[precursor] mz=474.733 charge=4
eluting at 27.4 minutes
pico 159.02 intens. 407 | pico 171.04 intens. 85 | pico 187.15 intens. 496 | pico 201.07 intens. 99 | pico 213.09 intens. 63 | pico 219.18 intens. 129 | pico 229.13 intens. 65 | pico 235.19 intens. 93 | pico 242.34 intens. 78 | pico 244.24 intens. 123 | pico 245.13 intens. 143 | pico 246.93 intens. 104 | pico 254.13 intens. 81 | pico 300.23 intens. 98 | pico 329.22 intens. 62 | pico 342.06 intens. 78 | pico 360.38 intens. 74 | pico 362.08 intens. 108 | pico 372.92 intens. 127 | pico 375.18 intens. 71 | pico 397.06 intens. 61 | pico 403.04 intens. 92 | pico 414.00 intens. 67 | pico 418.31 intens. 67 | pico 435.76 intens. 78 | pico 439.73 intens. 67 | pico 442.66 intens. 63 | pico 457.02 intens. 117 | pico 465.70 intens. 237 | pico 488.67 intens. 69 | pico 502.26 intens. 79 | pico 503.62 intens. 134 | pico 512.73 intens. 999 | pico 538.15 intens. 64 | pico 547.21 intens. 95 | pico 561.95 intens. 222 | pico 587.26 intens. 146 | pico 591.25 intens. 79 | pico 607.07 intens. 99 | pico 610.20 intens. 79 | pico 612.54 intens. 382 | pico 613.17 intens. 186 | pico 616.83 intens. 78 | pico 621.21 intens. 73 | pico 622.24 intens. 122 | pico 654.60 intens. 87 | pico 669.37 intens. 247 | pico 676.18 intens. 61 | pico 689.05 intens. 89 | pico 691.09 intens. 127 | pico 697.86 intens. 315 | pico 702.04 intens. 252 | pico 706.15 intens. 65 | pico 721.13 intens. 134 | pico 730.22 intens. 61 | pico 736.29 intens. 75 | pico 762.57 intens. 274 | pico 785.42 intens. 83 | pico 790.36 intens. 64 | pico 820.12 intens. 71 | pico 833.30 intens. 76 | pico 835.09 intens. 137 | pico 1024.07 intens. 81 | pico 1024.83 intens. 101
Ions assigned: a2 = 159.02; b2 = 187.15; b4 = 372.92; y13^3+ = 465.70; b5 = 502.26; y9^2+ = 512.73; y15^3+ = 547.21; y5-17 = 587.26; y11^2+ = 612.54; y12^2+ = 669.37; y13-18^2+ = 689.05; y6 = 691.09; y13^2+ = 697.86; y14^2+ = 762.57; y7 = 790.36; y15^2+ = 820.12
Possible peptides:
* DAADEGLTVPHVSEDGRK: 0.99
Modifications: none; Formula: C78H126N24O31; Monoisotopic mass: 1894.9021 Da; Matched intensity: 48%; Residues whose order the peaks leave open: D1-A2, T8-V9, P10-H11, S13-K18

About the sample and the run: Proteins were cut into peptides with trypsin. Note that the data were acquired on Orbitrap Fusion Lumos with HCD fragmentation. Fragment masses are of low resolution, good to about 0.5 m/z.